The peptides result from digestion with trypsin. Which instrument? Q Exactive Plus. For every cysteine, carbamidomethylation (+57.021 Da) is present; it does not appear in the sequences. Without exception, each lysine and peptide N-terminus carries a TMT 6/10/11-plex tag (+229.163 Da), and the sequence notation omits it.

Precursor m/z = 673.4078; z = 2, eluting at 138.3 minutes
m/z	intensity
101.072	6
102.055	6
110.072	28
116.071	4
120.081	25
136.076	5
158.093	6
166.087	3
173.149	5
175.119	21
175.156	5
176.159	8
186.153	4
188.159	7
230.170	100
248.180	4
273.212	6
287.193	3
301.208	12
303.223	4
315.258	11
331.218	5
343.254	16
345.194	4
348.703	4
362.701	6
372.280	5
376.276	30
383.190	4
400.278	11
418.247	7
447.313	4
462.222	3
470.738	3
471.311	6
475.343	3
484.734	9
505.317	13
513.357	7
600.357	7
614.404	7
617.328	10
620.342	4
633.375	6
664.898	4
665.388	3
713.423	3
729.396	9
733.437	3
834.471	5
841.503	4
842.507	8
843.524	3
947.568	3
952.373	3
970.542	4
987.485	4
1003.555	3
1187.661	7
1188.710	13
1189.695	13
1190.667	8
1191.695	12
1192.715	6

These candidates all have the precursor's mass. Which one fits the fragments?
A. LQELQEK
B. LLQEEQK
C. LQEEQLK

Best fit: A
Matched b and y ion counts: 9 for A, 5 for B and 7 for C.

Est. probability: 98%
Explained peaks: 101.072: imm Q; 102.055: imm E; 230.170: intact tag; 315.258: a1; 343.254: b1; 376.276: y1; 471.311: b2; 505.317: y2; 600.357: b3; 633.375: y3; 664.898: precursor-NH3(2+); 841.503: b5; 970.542: b6; 1003.555: y6